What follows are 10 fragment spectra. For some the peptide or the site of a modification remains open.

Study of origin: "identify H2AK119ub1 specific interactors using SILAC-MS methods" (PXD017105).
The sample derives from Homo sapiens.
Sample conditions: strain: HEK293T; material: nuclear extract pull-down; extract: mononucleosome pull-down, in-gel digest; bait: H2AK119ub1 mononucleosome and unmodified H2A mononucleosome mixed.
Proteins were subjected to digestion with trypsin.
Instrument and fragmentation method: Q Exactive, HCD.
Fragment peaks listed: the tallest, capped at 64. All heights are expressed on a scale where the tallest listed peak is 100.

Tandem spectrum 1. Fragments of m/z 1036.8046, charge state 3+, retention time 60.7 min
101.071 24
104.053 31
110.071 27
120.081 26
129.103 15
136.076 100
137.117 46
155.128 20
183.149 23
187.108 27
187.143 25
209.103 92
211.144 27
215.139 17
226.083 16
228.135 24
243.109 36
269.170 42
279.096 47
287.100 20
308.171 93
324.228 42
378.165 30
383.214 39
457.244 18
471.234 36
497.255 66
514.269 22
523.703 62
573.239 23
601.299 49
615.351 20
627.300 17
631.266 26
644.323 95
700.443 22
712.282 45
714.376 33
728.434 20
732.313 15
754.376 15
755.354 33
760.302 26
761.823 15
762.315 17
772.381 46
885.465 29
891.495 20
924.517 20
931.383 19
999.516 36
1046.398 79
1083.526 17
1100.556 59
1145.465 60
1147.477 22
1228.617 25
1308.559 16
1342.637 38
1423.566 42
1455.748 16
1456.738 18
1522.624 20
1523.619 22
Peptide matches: {"AHVYC(+57.02)EGNDVYDVMLNQTNLQFNNNK(+8.01)": 0.99}
Fragment matches: 136.076 [imm(Y)]; 644.323 [y5]; 308.171 [b3]; 209.103 [b2]; 1046.398 [b9]; 497.255 [y4]; 523.703 [b9 2+]; 1145.465 [b10]; 1100.556 [y9]; 279.096 [internal YD]; 137.117 [y1-H2O]; 772.381 [y6]; 712.282 [b12 2+]; 269.170 [y2]; 1423.566 [b12]; 383.214 [y3]; 243.109 [internal NQ]; 999.516 [y8]; 471.234 [b4]; 755.354 [y6-NH3]; 104.053 [imm(M)]; 378.165 [internal DVY]; 885.465 [y7]; 110.071 [imm(H)]; 120.081 [imm(F)]; 760.302 [b6]; 631.266 [b5]; 1228.617 [y10]; 101.071 [imm(Q)]; 228.135 [internal LN]; 573.239 [b10 2+]; 1523.619 [b13 isotope]; 287.100 [internal GND]; 155.128 [y1]; 1522.624 [b13]; 1083.526 [y9-NH3]; 627.300 [y5-NH3]; 1455.748 [y12]; 761.823 [b13 2+]; 732.313 [a6]

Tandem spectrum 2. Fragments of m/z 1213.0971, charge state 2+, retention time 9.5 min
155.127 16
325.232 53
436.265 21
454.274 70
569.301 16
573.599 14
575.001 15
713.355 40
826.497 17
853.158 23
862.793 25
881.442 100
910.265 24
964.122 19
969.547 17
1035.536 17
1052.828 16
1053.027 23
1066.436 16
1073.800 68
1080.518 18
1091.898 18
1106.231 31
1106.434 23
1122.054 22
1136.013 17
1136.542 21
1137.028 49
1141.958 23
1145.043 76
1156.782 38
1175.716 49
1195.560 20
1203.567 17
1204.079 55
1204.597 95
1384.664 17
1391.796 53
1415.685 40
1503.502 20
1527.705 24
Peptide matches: {"LTQTSGQSTHTHK(+8.01)EPASGDEGIK(+8.01)": 0.90}
Fragment matches: 881.442 [y9]; 1204.597 [prec-NH3 2+]; 454.274 [y4]; 1204.079 [prec-H2O 2+]; 325.232 [y3]; 713.355 [y7]; 1527.705 [b14-NH3]; 436.265 [y4-H2O]; 155.127 [y1]; 569.301 [y5]

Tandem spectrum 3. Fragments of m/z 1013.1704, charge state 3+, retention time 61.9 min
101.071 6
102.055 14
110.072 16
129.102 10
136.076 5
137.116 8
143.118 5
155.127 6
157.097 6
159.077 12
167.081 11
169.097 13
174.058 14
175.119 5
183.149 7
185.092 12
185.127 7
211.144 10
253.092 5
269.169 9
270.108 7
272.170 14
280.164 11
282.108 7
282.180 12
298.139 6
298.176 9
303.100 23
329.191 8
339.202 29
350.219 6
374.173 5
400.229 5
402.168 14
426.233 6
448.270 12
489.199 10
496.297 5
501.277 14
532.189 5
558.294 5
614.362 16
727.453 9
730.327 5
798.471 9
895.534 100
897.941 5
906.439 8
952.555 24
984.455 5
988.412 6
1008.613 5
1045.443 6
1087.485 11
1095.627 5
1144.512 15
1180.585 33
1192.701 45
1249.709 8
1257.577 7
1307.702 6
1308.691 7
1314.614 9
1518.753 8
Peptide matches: none found

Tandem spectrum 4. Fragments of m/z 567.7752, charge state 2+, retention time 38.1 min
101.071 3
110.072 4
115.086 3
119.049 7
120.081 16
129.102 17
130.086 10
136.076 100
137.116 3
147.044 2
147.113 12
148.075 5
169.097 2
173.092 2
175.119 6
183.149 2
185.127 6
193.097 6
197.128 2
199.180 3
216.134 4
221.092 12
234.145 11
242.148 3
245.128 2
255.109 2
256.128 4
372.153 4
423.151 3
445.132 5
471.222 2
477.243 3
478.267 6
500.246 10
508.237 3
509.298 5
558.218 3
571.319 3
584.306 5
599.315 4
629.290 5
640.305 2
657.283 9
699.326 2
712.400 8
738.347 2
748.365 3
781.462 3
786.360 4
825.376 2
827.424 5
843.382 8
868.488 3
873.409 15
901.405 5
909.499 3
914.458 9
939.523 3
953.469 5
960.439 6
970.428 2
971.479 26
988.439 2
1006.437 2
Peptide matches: {"YGSDIVPFSK with a sodium ion in place of a proton (+21.982 Da); the site is not settled": 0.90}
Fragment matches: 136.076 [imm(Y)]; 971.479 [y9]; 129.102 [y1-H2O]; 120.081 [imm(F)]; 873.409 [a8]; 147.113 [y1]; 221.092 [b2]; 234.145 [y2]; 130.086 [y1-NH3]; 914.458 [y8]; 657.283 [b6]; 960.439 [a9]; 478.267 [y4]; 193.097 [a2]; 953.469 [y9-H2O]; 445.132 [b4]; 901.405 [b8]; 629.290 [a6]; 827.424 [y7]; 216.134 [y2-H2O]; 477.243 [y9-H2O 2+]; 558.218 [b5]; 988.439 [b9]; 197.128 [internal VP]; 970.428 [b9-H2O]; 245.128 [internal PF]

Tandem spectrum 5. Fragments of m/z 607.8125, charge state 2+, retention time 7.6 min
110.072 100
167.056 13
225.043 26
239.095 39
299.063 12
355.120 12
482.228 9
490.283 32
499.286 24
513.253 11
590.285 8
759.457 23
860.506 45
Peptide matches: {"C(+57.02)GHTNNLR(+10.01)PK(+8.01)": 0.90}
Fragment matches: 110.072 [imm(H)]; 860.506 [y7]; 490.283 [y8-H2O 2+]; 499.286 [y8 2+]; 759.457 [y6]; 355.120 [b3]; 482.228 [b8 2+]

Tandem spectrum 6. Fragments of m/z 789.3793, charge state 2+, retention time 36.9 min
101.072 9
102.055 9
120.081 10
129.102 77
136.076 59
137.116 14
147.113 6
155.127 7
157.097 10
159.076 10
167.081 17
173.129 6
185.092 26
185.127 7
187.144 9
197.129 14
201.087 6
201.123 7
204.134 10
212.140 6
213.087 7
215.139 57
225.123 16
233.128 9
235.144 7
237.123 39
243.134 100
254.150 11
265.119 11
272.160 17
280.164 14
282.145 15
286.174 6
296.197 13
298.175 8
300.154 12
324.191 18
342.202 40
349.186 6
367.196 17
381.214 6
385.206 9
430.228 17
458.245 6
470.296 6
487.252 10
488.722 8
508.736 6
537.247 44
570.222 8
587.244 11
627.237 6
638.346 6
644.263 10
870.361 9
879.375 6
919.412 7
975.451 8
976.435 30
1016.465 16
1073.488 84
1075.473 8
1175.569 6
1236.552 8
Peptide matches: {"ELVYPPD(+57.02)YNPEGK": 0.70}
Fragment matches: 243.134 [b2]; 1073.488 [y9]; 129.102 [y1-H2O]; 136.076 [imm(Y)]; 215.139 [a2]; 537.247 [y9 2+]; 342.202 [b3]; 976.435 [y8]; 324.191 [b3-H2O]; 430.228 [y4]; 1016.465 [b8-H2O]; 225.123 [b2-H2O]; 204.134 [y2]; 487.252 [b4-H2O]; 644.263 [internal PPD(+57.02)YN]; 102.055 [a1]; 1236.552 [y10]; 488.722 [y8 2+]; 879.375 [y7]; 147.113 [y1]

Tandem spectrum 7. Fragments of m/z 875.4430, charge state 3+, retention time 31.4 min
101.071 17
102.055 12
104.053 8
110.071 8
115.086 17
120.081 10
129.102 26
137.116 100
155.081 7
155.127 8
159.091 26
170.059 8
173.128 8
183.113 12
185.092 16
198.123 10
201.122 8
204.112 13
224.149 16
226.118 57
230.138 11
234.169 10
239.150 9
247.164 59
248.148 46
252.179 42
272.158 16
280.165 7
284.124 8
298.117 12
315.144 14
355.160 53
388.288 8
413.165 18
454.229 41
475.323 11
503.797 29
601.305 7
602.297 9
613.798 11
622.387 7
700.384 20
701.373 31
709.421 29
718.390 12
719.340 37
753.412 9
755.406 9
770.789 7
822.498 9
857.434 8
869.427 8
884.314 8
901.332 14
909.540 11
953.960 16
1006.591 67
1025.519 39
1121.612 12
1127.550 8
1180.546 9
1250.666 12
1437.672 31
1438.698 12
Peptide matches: {"QK(+8.01)PQEVPQENGMEDPSISFSK(+8.01)PK(+8.01)": 0.99}
Fragment matches: 137.116 [y1-H2O]; 1006.591 [y9]; 247.164 [b2-H2O]; 226.118 [internal PQ]; 355.160 [internal PQE]; 248.148 [b2-NH3]; 252.179 [y2]; 454.229 [internal PQEV]; 701.373 [b6-NH3]; 709.421 [y6]; 503.797 [y9 2+]; 700.384 [b6-H2O]; 101.071 [a1]; 185.092 [internal PS]; 224.149 [internal SK(+8.01)]; 953.960 [y17 2+]; 1121.612 [y10]; 1250.666 [y11]; 183.113 [internal SI-H2O]; 102.055 [imm(E)]; 1438.698 [y13]; 718.390 [b6]; 909.540 [y8]; 613.798 [b11-NH3 2+]; 475.323 [y4]; 198.123 [internal PQ-CO]; 120.081 [imm(F)]; 234.169 [y2-H2O]; 822.498 [y7]; 602.297 [b5-NH3]; 201.122 [internal SI]; 104.053 [imm(M)]; 869.427 [prec-H2O 3+]; 155.127 [y1]; 173.128 [internal SI-CO]; 388.288 [y3]; 622.387 [y5]

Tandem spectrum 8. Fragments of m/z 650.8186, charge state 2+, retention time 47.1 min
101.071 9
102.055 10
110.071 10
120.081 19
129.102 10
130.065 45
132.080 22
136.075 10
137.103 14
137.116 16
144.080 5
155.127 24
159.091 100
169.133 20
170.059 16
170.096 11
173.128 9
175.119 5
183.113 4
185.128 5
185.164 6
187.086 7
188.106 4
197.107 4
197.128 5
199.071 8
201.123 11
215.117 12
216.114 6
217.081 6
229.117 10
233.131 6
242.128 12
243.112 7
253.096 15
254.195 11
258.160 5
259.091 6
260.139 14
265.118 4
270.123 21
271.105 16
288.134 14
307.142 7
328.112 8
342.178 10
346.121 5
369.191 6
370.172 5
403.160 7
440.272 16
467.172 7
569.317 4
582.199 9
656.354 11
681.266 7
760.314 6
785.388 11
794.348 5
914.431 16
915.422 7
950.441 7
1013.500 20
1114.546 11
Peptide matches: {"WTVEESEWVK(+8.01)": 0.99}
Fragment matches: 159.091 [imm(W)]; 155.127 [y1]; 270.123 [b2-H2O]; 1013.500 [y8]; 440.272 [y3]; 914.431 [y7]; 137.116 [y1-H2O]; 260.139 [a2]; 288.134 [b2]; 656.354 [y5]; 254.195 [y2]; 785.388 [y6]; 1114.546 [y9]; 102.055 [imm(E)]; 328.112 [internal EES-H2O]; 403.160 [internal SEW]; 369.191 [b3-H2O]; 346.121 [internal EES]; 569.317 [y4]

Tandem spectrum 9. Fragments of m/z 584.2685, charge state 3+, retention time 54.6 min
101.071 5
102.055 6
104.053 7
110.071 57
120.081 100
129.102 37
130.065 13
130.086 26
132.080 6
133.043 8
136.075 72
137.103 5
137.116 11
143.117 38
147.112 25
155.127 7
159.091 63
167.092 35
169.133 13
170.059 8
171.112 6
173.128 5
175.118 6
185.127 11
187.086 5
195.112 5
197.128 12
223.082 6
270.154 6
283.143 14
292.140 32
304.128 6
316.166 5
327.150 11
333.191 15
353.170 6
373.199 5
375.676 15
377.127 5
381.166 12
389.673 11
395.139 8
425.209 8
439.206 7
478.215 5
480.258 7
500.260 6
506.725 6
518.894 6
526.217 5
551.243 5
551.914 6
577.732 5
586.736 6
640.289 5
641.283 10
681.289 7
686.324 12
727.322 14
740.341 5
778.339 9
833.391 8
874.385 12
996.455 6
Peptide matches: {"VPH(+57.02)WYHFSC(+57.02)FWK": 0.60, "VPHWYH(+57.02)FSC(+57.02)FWK": 0.10}
Fragment matches (top candidate): 120.081 [imm(F)]; 136.075 [imm(Y)]; 159.091 [imm(W)]; 110.071 [imm(H)]; 129.102 [y1-H2O]; 292.140 [internal PH(+57.02)]; 130.086 [y1-NH3]; 147.112 [y1]; 333.191 [y2]; 727.322 [y5]; 169.133 [a2]; 381.166 [internal H(+57.02)W]; 874.385 [y6]; 197.128 [b2]; 641.283 [internal PH(+57.02)WY]; 778.339 [internal PH(+57.02)WYH]; 395.139 [internal FSC(+57.02)]; 133.043 [imm(C(cam))]; 681.289 [internal H(+57.02)WYH]; 480.258 [y3]; 439.206 [b6 2+]; 353.170 [internal H(+57.02)W-CO]; 518.894 [y10 3+]; 377.127 [internal FSC(+57.02)-H2O]; 373.199 [b3-H2O]; 316.166 [y2-NH3]; 551.243 [y11 3+]; 740.341 [b5]; 478.215 [internal PH(+57.02)W]; 640.289 [y4]

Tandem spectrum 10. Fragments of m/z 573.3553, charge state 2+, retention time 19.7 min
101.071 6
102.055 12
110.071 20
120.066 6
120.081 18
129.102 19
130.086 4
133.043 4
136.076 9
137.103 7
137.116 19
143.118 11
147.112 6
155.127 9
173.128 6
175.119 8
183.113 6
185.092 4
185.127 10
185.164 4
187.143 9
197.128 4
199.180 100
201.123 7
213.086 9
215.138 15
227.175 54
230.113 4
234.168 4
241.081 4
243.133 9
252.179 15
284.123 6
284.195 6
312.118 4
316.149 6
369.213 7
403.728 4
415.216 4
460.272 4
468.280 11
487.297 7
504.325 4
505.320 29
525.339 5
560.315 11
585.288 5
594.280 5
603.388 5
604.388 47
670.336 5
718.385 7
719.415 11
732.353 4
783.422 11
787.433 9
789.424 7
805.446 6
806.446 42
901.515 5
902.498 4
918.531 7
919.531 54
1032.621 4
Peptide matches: {"IIISDVPSR(+10.01)K(+8.01)": 0.99}
Fragment matches: 199.180 [a2]; 227.175 [b2]; 919.531 [y8]; 604.388 [y5]; 806.446 [y7]; 505.320 [y4]; 137.116 [y1-H2O]; 719.415 [y6]; 155.127 [y1]; 789.424 [y7-NH3]; 201.123 [internal IS]; 316.149 [internal ISD]; 173.128 [internal IS-CO]; 183.113 [internal IS-H2O]; 901.515 [y8-H2O]; 1032.621 [y9]; 185.092 [internal PS]; 197.128 [internal VP]; 460.272 [y8 2+]; 415.216 [internal ISDV]; 902.498 [y8-NH3]; 403.728 [y7 2+]